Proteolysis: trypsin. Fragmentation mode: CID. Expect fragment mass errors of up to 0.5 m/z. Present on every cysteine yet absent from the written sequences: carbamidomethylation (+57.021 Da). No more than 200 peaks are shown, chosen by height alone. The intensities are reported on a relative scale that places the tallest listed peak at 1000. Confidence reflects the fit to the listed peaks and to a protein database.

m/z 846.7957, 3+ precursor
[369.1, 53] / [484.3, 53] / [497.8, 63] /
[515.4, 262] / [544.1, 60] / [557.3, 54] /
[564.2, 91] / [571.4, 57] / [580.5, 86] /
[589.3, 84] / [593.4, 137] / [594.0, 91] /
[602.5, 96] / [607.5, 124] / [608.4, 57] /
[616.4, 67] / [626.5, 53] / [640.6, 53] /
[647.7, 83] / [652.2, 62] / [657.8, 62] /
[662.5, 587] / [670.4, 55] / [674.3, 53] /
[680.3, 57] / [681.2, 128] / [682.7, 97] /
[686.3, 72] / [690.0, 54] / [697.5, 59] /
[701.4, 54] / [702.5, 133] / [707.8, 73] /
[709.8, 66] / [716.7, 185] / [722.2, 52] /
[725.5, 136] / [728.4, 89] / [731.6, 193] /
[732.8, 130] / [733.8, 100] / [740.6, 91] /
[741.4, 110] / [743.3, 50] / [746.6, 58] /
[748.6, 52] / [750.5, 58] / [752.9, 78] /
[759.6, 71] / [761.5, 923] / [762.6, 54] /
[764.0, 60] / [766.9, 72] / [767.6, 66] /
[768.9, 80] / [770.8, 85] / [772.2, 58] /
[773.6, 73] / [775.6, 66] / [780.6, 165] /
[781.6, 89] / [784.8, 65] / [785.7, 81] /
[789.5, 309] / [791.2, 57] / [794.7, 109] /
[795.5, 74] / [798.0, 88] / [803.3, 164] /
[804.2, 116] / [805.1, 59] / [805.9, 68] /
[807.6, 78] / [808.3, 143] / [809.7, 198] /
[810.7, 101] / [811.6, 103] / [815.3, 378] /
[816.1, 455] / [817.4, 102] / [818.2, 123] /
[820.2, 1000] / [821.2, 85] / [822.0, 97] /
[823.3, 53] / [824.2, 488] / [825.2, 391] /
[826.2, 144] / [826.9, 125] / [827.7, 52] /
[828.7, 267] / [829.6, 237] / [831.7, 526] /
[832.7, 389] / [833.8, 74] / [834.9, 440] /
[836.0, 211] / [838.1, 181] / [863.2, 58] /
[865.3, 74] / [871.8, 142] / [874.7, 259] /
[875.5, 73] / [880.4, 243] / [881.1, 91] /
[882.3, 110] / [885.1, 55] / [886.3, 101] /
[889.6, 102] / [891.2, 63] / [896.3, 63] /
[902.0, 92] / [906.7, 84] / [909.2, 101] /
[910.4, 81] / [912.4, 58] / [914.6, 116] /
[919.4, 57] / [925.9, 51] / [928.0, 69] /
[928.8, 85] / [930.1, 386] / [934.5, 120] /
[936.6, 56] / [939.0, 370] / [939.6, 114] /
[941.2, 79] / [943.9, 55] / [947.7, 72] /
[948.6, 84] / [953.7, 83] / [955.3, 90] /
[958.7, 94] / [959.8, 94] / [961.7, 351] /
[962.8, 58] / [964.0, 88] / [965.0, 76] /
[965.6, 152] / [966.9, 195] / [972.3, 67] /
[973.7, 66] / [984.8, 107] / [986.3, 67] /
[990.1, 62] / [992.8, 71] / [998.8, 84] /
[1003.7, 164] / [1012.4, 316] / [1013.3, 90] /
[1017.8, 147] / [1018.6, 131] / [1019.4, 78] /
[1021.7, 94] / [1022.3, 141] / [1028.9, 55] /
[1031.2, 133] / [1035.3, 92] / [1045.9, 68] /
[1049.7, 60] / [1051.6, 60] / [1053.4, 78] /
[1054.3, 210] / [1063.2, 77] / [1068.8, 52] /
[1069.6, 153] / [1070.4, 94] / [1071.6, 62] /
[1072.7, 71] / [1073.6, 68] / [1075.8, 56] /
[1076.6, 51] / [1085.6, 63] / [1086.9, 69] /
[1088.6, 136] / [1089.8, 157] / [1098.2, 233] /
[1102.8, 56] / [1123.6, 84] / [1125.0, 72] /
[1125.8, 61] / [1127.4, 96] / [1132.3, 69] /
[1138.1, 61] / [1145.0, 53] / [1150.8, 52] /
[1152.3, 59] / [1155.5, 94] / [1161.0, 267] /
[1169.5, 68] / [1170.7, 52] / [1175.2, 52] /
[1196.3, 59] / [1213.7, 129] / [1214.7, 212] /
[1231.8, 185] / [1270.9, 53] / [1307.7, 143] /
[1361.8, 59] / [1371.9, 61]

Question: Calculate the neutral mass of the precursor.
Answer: Evaluating 3 × (m/z − 1.00728) gives 2537.365 Da.

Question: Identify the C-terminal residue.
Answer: Lysine, written K.

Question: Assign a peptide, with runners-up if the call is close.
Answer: QFSDQLLSRGVFAQSIVFPTVAK (confidence 99%)

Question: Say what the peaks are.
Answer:
515.4,y5
662.5,y6
761.5,y7
874.7,y8
961.7,y9
1089.8,y10
1031.2,y19 2+
1088.6,y20 2+
1231.8,b11
725.5,b13 2+
789.5,b14 2+
889.6,b16 2+
939.0,b17 2+
1012.4,b18 2+
824.2,b15-H2O 2+
930.1,b17-H2O 2+
762.6,y7 M+1
875.5,y8 M+1
962.8,y9 M+1